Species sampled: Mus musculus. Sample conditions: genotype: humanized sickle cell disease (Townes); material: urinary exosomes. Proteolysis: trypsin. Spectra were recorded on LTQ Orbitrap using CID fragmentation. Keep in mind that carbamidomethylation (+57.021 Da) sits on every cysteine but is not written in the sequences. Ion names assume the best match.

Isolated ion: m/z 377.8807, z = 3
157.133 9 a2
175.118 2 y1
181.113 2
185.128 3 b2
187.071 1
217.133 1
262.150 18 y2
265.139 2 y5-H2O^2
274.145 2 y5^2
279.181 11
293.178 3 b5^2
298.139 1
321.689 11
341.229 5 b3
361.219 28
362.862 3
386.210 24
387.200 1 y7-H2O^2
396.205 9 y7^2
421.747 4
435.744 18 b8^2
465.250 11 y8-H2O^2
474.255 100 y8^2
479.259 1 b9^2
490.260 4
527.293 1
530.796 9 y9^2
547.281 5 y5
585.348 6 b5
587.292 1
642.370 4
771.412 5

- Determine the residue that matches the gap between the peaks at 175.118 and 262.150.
  The separation is 87.032, consistent with serine (S) at residue mass 87.032.

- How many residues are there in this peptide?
  It contains 10 residues.

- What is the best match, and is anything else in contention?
  ALRMLPSTSR
Estimated probability: 98%
Other possibilities: nothing close